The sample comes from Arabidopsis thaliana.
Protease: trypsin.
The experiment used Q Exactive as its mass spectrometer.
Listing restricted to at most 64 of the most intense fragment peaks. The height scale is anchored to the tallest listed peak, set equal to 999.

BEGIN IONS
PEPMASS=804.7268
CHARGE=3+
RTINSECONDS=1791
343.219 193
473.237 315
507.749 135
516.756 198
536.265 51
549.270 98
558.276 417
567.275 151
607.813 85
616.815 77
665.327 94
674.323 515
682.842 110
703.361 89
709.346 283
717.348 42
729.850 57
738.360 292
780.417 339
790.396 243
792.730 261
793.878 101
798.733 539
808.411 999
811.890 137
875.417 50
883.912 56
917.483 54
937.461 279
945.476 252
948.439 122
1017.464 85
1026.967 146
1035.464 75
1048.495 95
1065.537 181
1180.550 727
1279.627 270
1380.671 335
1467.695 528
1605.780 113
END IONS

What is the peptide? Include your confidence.
RANGYFVHSTVDQFSGESSPVK - 99%

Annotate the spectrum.
b8++	473.24
b9-H2O++	507.75
b9++	516.76
b10-H2O++	558.28
b10++	567.28
b11-H2O++	607.81
b11++	616.82
b12-H2O++	665.33
b12++	674.32
y7+	703.36
b6+	709.35
b13-NH3++	729.85
b13++	738.36
a7+	780.42
y8+	790.40
y15-H2O++	793.88
precursor-H2O+++	798.73
b7+	808.41
b14++	811.89
b16-NH3++	875.42
b16++	883.91
y9+	937.46
b8+	945.48
b17++	948.44
b19-NH3++	1026.97
b19++	1035.46
y10-NH3+	1048.50
y10+	1065.54
y11+	1180.55
y12+	1279.63
y13+	1380.67
y14+	1467.70